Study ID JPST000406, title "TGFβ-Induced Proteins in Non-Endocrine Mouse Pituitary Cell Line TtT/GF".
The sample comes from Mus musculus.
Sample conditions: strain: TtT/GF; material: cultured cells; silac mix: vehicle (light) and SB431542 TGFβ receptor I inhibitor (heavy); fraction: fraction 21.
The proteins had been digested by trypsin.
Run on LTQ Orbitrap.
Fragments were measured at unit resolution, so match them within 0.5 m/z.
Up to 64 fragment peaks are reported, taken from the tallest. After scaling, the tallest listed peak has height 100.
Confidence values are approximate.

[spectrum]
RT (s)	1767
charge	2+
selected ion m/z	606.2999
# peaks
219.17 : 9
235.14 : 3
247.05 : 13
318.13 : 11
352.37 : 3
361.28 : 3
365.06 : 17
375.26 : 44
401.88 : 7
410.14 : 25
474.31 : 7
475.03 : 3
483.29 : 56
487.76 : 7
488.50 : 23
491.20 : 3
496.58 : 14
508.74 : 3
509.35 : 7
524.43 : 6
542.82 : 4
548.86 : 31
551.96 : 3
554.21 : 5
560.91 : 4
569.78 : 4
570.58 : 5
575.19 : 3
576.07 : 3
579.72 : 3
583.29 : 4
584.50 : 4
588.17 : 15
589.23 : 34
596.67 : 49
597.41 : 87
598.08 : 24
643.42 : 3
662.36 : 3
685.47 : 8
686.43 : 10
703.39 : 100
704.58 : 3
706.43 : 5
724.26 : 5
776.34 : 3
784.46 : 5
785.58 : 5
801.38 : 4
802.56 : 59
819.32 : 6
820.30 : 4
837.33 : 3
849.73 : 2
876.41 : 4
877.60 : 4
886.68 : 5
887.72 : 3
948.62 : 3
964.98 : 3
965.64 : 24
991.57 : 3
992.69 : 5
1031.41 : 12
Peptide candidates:
- DMYVNTIGHR(+6) - 99%
PTMs: a heavy SILAC label on R10 | Elemental formula: C45[13C]6H80N16O16S | Theoretical neutral mass: 1210.5860 Da | Mass error: -0.6 ppm | Explained intensity: 70% | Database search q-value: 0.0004 | Source protein: Enoyl-CoA delta isomerase 1, mitochondrial (Eci1, P42125) | Position in protein: 178-187
Peak assignments: 219.17 (a2), 247.05 (b2), 318.13 (y2), 375.26 (y3), 410.14 (b3), 483.29 (y8^2), 488.50 (y4), 491.20 (b4-18), 509.35 (b4), 548.86 (y9^2), 589.23 (y5), 597.41 (p-18^2), 685.47 (y6-18), 686.43 (y6-17), 703.39 (y6), 704.58 (y6+i), 706.43 (b6-18), 724.26 (b6), 784.46 (y7-18), 802.56 (y7), 819.32 (b7-18), 837.33 (b7), 876.41 (b8-18), 965.64 (y8), 1031.41 (b9)